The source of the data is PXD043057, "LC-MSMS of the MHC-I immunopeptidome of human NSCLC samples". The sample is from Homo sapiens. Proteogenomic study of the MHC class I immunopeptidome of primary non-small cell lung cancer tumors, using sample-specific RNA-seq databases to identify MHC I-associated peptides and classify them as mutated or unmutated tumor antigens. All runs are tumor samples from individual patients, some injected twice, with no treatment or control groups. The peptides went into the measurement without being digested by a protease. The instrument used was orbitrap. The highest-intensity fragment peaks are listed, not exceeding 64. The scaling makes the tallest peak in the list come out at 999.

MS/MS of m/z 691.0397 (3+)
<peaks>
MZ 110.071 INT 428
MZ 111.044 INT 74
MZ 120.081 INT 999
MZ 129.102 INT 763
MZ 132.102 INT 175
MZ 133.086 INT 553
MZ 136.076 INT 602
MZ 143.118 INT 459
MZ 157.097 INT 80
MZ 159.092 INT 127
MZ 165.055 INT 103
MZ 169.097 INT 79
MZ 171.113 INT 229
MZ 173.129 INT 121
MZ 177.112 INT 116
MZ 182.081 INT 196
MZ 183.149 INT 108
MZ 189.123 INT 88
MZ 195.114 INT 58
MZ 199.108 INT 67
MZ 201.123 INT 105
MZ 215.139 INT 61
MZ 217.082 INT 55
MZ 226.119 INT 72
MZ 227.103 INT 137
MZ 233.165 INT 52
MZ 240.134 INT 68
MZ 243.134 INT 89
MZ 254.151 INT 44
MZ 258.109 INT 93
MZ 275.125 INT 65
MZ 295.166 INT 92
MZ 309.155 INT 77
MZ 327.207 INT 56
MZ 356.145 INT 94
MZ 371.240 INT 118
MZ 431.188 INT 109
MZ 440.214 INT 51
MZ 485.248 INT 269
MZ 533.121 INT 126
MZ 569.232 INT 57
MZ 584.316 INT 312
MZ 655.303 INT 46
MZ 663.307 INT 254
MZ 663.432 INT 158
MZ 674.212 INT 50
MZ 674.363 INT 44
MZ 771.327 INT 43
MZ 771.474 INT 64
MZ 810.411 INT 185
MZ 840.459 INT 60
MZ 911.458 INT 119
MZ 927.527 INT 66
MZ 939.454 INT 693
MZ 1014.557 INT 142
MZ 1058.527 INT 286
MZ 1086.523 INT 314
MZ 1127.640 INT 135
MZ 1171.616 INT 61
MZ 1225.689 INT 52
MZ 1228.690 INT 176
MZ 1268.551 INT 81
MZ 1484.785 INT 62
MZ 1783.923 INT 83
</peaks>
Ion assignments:
132.102	y1
189.123	y2
927.527	y9
1014.557	y10
1127.640	y11
1228.690	y12
171.113	b2
1783.923	b18
143.118	a2
Rank 1: AVESGDVGKTLSALRSPDVGL
Match confidence: high
Runners-up: none
PTMs: none; Chemical formula: C88H151N25O32; Mass error: +0.8 ppm; Intensity explained: 14%; Bonds covered: 8 of 20; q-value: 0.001; From protein: Ras GTPase-activating-like protein IQGAP1 (IQGAP1, P46940)